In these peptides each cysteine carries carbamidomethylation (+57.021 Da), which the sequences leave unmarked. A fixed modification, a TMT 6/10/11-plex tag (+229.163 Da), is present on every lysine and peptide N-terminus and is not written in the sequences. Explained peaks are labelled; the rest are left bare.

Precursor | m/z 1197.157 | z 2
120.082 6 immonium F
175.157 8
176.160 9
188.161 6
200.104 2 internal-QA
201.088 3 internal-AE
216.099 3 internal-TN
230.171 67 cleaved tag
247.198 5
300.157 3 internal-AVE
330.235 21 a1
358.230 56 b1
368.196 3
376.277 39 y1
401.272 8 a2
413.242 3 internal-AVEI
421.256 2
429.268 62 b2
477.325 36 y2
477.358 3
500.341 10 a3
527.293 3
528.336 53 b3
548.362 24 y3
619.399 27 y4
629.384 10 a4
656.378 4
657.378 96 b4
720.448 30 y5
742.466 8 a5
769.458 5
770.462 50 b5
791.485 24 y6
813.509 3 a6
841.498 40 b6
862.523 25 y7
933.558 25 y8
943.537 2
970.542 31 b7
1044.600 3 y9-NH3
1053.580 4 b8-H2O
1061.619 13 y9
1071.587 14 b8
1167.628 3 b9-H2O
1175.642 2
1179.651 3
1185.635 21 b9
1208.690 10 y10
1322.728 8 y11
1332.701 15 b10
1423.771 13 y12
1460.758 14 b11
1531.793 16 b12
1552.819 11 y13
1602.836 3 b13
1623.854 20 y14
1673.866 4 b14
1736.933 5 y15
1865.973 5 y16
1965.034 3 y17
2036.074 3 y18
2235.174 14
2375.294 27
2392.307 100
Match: QAVEIAETNFQAAATAATK
Match confidence: confident
Other contenders: none in contention
Modifications: only the fixed ones
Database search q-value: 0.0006
Source protein: Phasin (phaP1, Q0KBV4)
Protein positions: 154-172
Organism: Cupriavidus necator
Measured neutral mass: 2392.299 Da

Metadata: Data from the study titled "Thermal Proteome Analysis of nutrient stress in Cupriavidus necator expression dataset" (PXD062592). Organism: Cupriavidus necator H16. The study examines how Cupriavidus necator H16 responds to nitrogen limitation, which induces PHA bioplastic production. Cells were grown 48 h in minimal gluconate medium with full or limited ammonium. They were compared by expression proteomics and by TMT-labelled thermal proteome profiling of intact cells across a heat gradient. Sample details: strain: H16; material: cells. The proteins underwent trypsin digestion. Measured on Q Exactive. Fragment peaks have been charge-reduced to 1+ wherever their charge could be determined.